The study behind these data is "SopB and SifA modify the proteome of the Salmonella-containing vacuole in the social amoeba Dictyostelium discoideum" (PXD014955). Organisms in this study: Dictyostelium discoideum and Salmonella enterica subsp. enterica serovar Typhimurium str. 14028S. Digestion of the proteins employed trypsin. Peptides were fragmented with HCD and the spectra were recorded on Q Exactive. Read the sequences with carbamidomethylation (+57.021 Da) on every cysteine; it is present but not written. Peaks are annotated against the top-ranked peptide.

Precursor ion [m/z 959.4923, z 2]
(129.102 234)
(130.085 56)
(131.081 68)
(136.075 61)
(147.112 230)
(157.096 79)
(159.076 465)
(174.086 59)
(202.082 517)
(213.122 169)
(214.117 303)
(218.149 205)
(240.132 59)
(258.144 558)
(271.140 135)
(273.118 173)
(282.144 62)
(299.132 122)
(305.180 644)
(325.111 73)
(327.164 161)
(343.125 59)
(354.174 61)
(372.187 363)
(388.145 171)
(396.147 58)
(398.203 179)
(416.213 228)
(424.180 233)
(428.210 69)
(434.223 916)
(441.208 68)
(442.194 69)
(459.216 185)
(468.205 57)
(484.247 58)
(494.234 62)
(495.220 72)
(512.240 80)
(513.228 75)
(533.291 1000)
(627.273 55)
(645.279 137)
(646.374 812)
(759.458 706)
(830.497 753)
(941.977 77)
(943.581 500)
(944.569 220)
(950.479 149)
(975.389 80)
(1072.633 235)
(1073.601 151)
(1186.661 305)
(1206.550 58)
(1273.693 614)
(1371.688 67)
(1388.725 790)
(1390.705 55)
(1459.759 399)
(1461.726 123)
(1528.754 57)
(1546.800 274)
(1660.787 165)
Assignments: 147.112 is y1 +K; 218.149 is y2 +A; 305.180 is y3 +S; 434.223 is y4 +E; 533.291 is y5 +V; 646.374 is y6 +L; 759.458 is y7 +L; 830.497 is y8 +A; 943.581 is y9 +L; 1186.661 is y11 +NE; 1273.693 is y12 +S; 1388.725 is y13 +D; 1459.759 is y14 +A; 1546.800 is y15 +S; 159.076 is b2 +TG; 258.144 is b3 +V; 372.187 is b4 +N; 459.216 is b5 +S; 645.279 is b7 +AD; 975.389 is b10 +SNE; 129.102 is y1-H2O; 130.085 is y1-NH3; 416.213 is y4-H2O; 1371.688 is y13-NH3; 240.132 is b3-H2O; 354.174 is b4-H2O; 441.208 is b5-H2O; 442.194 is b5-NH3; 512.240 is b6-H2O; 513.228 is b6-NH3; 627.273 is b7-H2O; 131.081 is a2; 950.479 is prec-H2O++; 157.096 is internal GV; 174.086 is internal NS-CO; 202.082 is internal NS; 214.117 is internal VN; 271.140 is internal GVN; 273.118 is internal NSA; 388.145 is internal NSAD; 428.210 is internal NELA
Likeliest peptide: TGVNSADSNELALLVESAK
Chance of being right: 0.99
Mods: none
Formula: C80H136N22O32
From protein: Large ribosomal subunit protein eL8 (rpl7a, Q54ZD1)
Position in protein: 224-242
Species: Dictyostelium discoideum
Peptide ends: one end was not made by the enzyme
Residues whose order the peaks leave open: T1-G2, N9-E10